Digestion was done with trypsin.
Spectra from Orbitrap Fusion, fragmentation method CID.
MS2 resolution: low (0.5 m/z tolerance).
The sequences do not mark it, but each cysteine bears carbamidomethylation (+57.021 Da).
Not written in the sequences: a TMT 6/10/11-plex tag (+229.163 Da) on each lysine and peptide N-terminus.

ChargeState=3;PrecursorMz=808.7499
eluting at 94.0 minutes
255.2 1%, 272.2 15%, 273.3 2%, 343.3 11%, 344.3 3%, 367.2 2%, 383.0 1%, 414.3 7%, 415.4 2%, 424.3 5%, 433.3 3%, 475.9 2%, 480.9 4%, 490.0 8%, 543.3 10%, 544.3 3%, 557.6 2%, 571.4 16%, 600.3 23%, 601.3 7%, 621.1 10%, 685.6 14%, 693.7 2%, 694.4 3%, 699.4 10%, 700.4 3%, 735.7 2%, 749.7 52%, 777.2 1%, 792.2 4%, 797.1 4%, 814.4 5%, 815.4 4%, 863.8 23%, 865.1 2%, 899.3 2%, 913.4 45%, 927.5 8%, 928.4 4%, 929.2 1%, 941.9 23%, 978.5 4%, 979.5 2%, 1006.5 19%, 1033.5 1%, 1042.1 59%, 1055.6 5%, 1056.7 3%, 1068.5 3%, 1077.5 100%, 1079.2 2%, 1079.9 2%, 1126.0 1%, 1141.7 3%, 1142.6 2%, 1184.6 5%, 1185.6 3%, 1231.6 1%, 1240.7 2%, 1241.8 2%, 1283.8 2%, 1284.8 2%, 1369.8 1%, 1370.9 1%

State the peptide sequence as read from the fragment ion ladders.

Charge 3+ and m/z 808.7499 put the neutral mass of the precursor at 2423.228 Da.

In the y series, reading runs from the C-terminus and begins at water plus a proton (19.018):
y2 272.2: +253.2 = a gap consistent with P + R
y3 343.3: +71.1 = A
y4 414.3: +71.0 = A
y5 543.3: +129.0 = E
y6 600.3: +57.0 = G
y7 699.4: +99.1 = V
y8 814.4: +115.0 = D
y9 927.5: +113.1 = L/I
y10 1055.6: +128.1 = Q
y11 1184.6: +129.0 = E
y12 1283.8: +99.2 = V
Difference between MH+ and the last y ion: 1140.4 = a gap, left open

b series, N-terminal end first, starting from the mass of a proton (1.007):
b1 367.2: +366.2 = H with the terminal +229.16
b ion 978.5: +611.3 = a gap, left open
b ion 1141.7: +163.2 = Y
b ion 1240.7: +99.0 = V
b ion 1369.8: +129.1 = E

Together the steps give H[611.3 Da]YVEQLDVGEAA[253.2 Da], with each open stretch written as its mass. L stands for leucine or isoleucine, which have the same mass.

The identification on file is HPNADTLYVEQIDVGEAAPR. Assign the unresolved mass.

PNADTL accounts for the 611.3 gap (calc. 611.291).
PR accounts for the 253.2 gap (calc. 253.154).
Total: 2423.228 Da calculated, 2423.228 Da from the precursor.

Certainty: almost certain, 99%
Peak labels: 272.2 is y(2) | 343.3 is y(3) | 414.3 is y(4) | 543.3 is y(5) | 600.3 is y(6) | 699.4 is y(7) | 814.4 is y(8) | 927.5 is y(9) | 1055.6 is y(10) | 1184.6 is y(11) | 1283.8 is y(12) | 367.2 is b(1) | 433.3 is b(6)++ | 978.5 is b(7) | 490.0 is b(7)++ | 1141.7 is b(8) | 571.4 is b(8)++ | 1240.7 is b(9) | 621.1 is b(9)++ | 1369.8 is b(10) | 685.6 is b(10)++ | 749.7 is b(11)++ | 863.8 is b(13)++ | 913.4 is b(14)++ | 941.9 is b(15)++ | 1077.5 is b(18)++ | 797.1 is b(12)-H2O++ | 415.4 is y(4) isotope | 544.3 is y(5) isotope | 601.3 is y(6) isotope | 700.4 is y(7) isotope | 928.4 is y(9) isotope | 979.5 is b(7) isotope | 1056.7 is y(10) isotope | 1142.6 is b(8) isotope | 1185.6 is y(11) isotope | 1284.8 is y(12) isotope | 1370.9 is b(10) isotope